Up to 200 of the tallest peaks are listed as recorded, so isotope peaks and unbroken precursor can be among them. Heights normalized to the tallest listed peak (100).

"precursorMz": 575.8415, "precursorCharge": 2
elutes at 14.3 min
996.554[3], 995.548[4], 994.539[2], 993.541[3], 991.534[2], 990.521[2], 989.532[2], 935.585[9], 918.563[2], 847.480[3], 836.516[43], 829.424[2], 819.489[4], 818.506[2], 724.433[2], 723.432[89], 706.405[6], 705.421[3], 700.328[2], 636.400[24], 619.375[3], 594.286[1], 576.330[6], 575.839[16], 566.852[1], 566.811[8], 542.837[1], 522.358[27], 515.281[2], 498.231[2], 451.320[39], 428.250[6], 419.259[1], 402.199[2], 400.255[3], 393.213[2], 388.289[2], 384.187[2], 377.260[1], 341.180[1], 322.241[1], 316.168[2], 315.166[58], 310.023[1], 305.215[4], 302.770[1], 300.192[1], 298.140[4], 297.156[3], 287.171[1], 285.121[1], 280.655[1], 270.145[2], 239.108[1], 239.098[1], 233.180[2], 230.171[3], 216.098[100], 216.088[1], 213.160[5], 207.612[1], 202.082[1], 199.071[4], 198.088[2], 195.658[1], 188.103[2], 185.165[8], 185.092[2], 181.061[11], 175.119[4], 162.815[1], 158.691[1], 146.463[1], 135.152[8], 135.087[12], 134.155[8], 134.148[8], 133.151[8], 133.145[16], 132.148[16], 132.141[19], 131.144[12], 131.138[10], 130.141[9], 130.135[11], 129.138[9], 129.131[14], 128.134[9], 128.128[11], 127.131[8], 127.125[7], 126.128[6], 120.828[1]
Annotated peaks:
m/z 451.32: y1
m/z 522.36: y2
m/z 636.40: y3
m/z 723.43: y4
m/z 836.52: y5
m/z 935.59: y6
m/z 216.10: b2
m/z 315.17: b3
m/z 428.25: b4
m/z 515.28: b5
m/z 619.38: y3-NH3
m/z 705.42: y4-H2O
m/z 706.41: y4-NH3
m/z 818.51: y5-H2O
m/z 819.49: y5-NH3
m/z 918.56: y6-NH3
m/z 198.09: b2-H2O
m/z 199.07: b2-NH3
m/z 297.16: b3-H2O
m/z 298.14: b3-NH3
m/z 188.10: a2
m/z 287.17: a3
m/z 400.26: a4
m/z 575.84: p^2
m/z 185.17: internal VI-CO
m/z 202.08: internal SN
m/z 213.16: internal VI
m/z 300.19: internal VIS
m/z 305.22: intact tag
m/z 126.13: tag reporter
m/z 127.13: tag reporter
m/z 127.13: tag reporter
m/z 128.13: tag reporter
m/z 128.13: tag reporter
m/z 129.13: tag reporter
m/z 129.14: tag reporter
m/z 130.14: tag reporter
m/z 130.14: tag reporter
m/z 131.14: tag reporter
m/z 131.14: tag reporter
m/z 132.14: tag reporter
m/z 132.15: tag reporter
m/z 133.15: tag reporter
m/z 133.15: tag reporter
m/z 134.15: tag reporter
m/z 134.16: tag reporter
m/z 135.15: tag reporter
m/z 316.17: b3 M+1
m/z 724.43: y4 M+1
Proposed sequence: SQVISNAK(+304.21)
Estimated confidence: 0.99
Molecular formula: C43[13C]7H88N12[15N]2O16 | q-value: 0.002 | Species: Mus musculus | Stretches of unproven order: S1-Q2

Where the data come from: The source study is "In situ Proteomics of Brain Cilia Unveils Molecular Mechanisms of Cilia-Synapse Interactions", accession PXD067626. organism=Mus musculus. Conditions of this sample: extract: streptavidin-enriched biotinylated proteins; fraction: fraction 5. The enzyme used for digestion was trypsin. The fragmentation method was HCD.